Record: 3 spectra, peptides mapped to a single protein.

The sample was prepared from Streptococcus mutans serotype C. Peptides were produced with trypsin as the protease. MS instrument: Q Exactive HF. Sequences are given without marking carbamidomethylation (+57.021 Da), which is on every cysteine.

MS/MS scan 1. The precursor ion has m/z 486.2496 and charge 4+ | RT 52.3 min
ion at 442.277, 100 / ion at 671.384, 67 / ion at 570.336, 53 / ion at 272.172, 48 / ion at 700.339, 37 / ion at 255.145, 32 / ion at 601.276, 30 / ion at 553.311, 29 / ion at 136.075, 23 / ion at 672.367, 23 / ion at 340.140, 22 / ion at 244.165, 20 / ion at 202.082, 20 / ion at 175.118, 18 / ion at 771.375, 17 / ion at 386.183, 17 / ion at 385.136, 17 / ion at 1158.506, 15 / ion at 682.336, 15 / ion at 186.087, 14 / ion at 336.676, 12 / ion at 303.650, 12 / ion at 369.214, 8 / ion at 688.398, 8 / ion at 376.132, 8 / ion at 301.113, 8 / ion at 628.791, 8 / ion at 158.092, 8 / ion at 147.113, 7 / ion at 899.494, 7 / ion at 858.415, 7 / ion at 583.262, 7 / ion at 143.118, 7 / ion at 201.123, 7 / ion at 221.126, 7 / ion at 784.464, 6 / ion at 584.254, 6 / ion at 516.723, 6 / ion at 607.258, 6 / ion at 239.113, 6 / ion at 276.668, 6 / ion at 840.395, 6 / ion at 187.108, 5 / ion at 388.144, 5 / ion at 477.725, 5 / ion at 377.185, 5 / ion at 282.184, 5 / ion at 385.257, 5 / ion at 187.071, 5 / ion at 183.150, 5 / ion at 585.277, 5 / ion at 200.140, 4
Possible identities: {"TFHTGGVASNADITQGLPR": 0.99}
Interpreted peaks:
y1: 175.12
y2: 272.17
y3: 385.26
y4: 442.28
y5: 570.34
y6: 671.38
y7: 784.46
y8: 899.49
b3: 386.18
b6: 601.28
b7: 700.34
b8: 771.38
b9: 858.42
b12: 1158.51
y1-NH3: 158.09
y2-NH3: 255.15
y5-NH3: 553.31
b6-H2O: 583.26
b7-H2O: 682.34
b8-H2O 2+: 377.19
b9-H2O: 840.40
b10-H2O 2+: 477.73
a2: 221.13
internal-NA: 186.09
internal-AD: 187.07
internal-SN: 202.08
internal-HT: 239.11
internal-NAD: 301.11
internal-SNAD: 388.14

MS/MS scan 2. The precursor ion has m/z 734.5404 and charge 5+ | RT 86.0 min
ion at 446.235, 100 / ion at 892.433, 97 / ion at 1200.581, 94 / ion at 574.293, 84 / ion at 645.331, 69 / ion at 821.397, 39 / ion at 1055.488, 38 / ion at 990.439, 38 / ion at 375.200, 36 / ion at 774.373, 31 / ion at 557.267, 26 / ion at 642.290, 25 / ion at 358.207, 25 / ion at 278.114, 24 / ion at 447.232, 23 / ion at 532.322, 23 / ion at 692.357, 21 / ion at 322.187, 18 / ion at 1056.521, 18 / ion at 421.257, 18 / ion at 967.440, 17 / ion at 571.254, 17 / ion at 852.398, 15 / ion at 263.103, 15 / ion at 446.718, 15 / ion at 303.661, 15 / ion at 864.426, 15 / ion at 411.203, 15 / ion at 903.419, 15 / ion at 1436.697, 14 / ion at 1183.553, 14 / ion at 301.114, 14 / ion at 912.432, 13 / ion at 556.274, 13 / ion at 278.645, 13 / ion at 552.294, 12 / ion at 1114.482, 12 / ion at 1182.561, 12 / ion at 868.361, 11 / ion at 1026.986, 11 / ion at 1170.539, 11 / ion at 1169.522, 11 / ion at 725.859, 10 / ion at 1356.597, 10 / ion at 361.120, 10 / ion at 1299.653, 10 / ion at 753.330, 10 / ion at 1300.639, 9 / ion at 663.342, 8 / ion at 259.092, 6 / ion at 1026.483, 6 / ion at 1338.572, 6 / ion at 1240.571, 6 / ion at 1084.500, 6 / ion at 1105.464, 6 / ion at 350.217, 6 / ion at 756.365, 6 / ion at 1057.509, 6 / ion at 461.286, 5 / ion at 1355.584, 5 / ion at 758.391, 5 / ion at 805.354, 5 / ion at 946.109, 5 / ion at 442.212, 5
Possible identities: {"LHPLACEAYNADFDGDQMAIHVPLSEEAQAEAR": 0.99}
Interpreted peaks:
y3: 375.20
y4: 446.24
y5: 574.29
y6: 645.33
y7: 774.37
y8: 903.42
y9: 990.44
y11: 1200.58
y12: 1299.65
y13: 1436.70
y19 2+: 1026.48
b4: 461.29
b5: 532.32
b6: 692.36
b7: 821.40
b7 2+: 411.20
b8: 892.43
b8 2+: 446.72
b9: 1055.49
b10: 1169.52
b11: 1240.57
b12: 1355.58
y5-H2O: 556.27
y5-NH3: 557.27
y5-H2O 2+: 278.65
y7-H2O: 756.37
y11-H2O: 1182.56
y11-NH3: 1183.55
b12-NH3: 1338.57
internal-EE: 259.09
internal-DF: 263.10
internal-YN: 278.11
internal-NAD: 301.11
internal-AIH: 322.19
internal-IHV: 350.22
internal-ACE: 361.12
internal-AIHV: 421.26
internal-PLAC: 442.21
internal-PLACE: 571.25
internal-PLACEA: 642.29
y19 2+ 13C: 1026.99

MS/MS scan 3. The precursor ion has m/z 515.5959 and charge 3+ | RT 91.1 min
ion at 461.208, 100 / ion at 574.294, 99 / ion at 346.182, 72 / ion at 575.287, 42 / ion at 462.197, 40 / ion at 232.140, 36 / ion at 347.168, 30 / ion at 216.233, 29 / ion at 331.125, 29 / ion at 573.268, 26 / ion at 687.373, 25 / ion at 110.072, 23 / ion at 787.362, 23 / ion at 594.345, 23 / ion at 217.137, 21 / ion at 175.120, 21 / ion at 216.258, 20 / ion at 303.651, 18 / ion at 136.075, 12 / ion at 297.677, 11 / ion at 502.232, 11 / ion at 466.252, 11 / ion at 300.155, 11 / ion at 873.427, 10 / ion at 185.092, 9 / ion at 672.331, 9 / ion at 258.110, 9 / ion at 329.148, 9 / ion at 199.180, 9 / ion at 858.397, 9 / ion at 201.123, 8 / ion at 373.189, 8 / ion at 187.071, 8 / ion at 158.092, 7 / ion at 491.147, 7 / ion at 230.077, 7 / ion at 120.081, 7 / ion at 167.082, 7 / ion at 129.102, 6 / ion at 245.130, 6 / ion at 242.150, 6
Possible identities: {"MLQEAVDALIDNGR": 0.99}
Interpreted peaks:
y1: 175.12
y2: 232.14
y3: 346.18
y4: 461.21
y5: 574.29
y6: 687.37
y8: 873.43
b2: 245.13
b3: 373.19
b4: 502.23
b5: 573.27
b6: 672.33
b7: 787.36
b8: 858.40
y1-NH3: 158.09
a2: 217.14
internal-DA: 187.07
internal-DN: 230.08
internal-LQ: 242.15
internal-QE: 258.11
internal-EAV: 300.16

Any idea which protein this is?
DNA-directed RNA polymerase subunit beta' (rpoC, Q8DS47).

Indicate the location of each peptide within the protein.
MLQEAVDALIDNGR (288-301), LHPLACEAYNADFDGDQMAIHVPLSEEAQAEAR (439-471), TFHTGGVASNADITQGLPR (939-957).

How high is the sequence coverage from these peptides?
covered=66; length=1209 residues; coverage=5%